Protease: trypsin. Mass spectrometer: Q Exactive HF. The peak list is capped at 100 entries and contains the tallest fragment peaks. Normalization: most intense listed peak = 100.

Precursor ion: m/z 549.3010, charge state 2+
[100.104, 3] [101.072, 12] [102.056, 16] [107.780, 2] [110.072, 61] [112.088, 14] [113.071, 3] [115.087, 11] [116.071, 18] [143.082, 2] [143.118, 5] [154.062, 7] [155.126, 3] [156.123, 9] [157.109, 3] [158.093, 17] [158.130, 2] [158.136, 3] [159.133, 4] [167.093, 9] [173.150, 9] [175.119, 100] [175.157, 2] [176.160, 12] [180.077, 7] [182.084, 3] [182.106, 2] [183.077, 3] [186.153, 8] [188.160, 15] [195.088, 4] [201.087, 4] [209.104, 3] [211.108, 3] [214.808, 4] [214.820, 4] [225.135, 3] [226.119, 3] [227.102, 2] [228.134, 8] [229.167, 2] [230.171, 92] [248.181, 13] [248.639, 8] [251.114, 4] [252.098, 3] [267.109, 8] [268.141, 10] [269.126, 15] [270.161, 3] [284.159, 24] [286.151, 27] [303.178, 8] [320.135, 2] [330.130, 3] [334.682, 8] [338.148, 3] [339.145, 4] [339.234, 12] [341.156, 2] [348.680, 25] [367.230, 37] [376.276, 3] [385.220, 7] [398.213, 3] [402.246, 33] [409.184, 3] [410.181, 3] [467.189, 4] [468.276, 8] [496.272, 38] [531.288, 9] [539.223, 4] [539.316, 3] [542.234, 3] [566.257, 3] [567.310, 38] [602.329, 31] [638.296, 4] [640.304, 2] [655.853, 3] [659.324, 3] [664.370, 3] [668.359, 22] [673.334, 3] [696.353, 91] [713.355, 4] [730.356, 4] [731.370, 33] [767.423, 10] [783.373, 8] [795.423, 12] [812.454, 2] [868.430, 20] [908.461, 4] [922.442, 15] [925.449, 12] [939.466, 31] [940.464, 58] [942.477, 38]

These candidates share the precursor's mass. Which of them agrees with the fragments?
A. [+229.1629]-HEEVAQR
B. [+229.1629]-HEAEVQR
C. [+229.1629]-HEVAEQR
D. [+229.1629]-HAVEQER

B = [+229.1629]-HEAEVQR. b and y ions with a match: 8 for A, 13 for B, 8 for C and 3 for D.

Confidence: 0.99
Peak labels:
  175.119 y1 +R
  303.178 y2 +Q
  402.246 y3 +V
  531.288 y4 +E
  602.329 y5 +A
  731.370 y6 +E
  367.230 b1 +[+229.1629]-H
  496.272 b2 +E
  567.310 b3 +A
  696.353 b4 +E
  348.680 b4²⁺
  795.423 b5 +V
  398.213 b5²⁺
  157.109 y1-H2O
  158.093 y1-NH3
  286.151 y2-NH3
  385.220 y3-NH3
  713.355 y6-H2O
  339.234 a1
  468.276 a2
  539.316 a3
  668.359 a4
  767.423 a5
  183.077 internal EA-H2O
  201.087 internal EA
  228.134 internal VQ
  330.130 internal EAE
  101.072 imm Q
  102.056 imm E
  110.072 imm H
  112.088 imm R-NH3
  230.171 whole tag